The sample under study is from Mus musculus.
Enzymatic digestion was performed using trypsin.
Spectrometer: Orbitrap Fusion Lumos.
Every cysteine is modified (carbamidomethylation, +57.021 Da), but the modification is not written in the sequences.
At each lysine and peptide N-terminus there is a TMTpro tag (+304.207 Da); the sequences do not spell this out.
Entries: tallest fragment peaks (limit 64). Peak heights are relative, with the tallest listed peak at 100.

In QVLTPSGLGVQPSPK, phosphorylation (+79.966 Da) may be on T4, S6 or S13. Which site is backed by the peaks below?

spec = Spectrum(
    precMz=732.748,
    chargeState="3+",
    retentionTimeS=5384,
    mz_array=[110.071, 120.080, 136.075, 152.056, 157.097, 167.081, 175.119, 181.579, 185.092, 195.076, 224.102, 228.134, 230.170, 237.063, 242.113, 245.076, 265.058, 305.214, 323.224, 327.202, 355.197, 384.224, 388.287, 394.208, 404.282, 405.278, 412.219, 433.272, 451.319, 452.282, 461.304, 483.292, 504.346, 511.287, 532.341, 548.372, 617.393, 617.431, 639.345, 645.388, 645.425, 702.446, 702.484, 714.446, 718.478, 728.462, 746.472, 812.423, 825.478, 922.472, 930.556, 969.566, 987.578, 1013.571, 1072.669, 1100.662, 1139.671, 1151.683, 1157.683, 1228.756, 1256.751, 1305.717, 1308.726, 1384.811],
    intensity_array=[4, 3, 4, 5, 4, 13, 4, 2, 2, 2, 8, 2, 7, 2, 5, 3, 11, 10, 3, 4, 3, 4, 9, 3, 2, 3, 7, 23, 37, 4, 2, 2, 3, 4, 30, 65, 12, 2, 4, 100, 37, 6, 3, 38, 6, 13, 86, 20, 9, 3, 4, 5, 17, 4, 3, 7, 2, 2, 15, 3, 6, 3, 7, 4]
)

The modification resides on S13; written in full, QVLTPSGLGVQPS(+79.97)PK. There is a fit between y4 at 812.423, b7 at 987.578 and b9 at 1157.683 and S13, and none between y4 at 812.423, b7 at 987.578 and b9 at 1157.683 and S6. ion(s): b4 at 746.472, y4 at 812.423 and b7 at 987.578 | fits: S13 | does not fit: T4.

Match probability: 99%
What each peak is: internal-GV 157.097; internal-PS-18 167.081; internal-PS 185.092; internal-PSG-18 224.102; internal-VQ 228.134; internal-PS(+79.97)-28 237.063; internal-PSG 242.113; internal-PS(+79.97) 265.058; whole tag 305.214; internal-GLGV 327.202; internal-PSGL 355.197; a1 405.278; internal-PSGLG 412.219; b1 433.272; y1 451.319; a2 504.346; internal-PSGLGV 511.287; b2 532.341; y2 548.372; y3-98 617.393; a3 617.431; b3 645.425; y4-98 714.446; a4 718.478; b4-18 728.462; b4 746.472; y4 812.423; y5-18 922.472; b6 930.556; b7-18 969.566; b7 987.578; a8 1072.669; b8 1100.662; b9-18 1139.671; b9 1157.683; a10 1228.756; b10 1256.751; b11 1384.811